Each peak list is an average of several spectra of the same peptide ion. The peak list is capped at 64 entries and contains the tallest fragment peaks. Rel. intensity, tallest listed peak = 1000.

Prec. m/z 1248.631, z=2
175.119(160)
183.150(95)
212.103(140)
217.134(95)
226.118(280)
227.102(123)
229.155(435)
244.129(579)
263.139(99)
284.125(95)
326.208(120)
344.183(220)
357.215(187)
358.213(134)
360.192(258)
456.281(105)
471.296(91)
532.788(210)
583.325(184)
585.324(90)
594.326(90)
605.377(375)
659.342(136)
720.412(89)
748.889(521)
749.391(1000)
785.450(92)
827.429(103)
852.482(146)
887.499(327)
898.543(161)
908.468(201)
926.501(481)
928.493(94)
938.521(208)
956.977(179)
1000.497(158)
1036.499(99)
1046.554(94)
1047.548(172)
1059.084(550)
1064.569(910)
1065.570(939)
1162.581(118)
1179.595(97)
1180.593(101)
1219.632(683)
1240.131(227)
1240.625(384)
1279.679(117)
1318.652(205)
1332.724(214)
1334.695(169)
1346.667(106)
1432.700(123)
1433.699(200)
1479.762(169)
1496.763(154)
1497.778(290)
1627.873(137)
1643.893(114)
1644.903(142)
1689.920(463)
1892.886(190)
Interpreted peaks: y_1 175.119; b_3-H2O 226.118; b_3 244.129; b_4 357.215; b_5 456.281; b_6 585.324; y_5 605.377; y_13 2+ 748.889; b_10 1000.497; y_9-H2O 1046.554; y_9-NH3 1047.548; y_9 1064.569; y_9 iso1 1065.570; y_10 1179.595; y_10 iso1 1180.593; precursor-NH3 2+ 1240.131; precursor-NH3 2+ iso1 1240.625; b_14 1432.700; b_14 iso1 1433.699; y_13 1496.763
Match: SGVLVENSVDGLFN(+0.98)GMRDFILGR, probability 0.90
Modified residues: deamidation on N14
Calculated monoisotopic mass: 2495.2479 Da
Matched intensity: 38%
Cleavages seen: 9 of 22
Order taken from the database: S1-V3, N7-D10, G11-F13, G15-D18, F19-G22

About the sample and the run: The sample under study is from Escherichia coli. The technique used to fragment the peptides was HCD.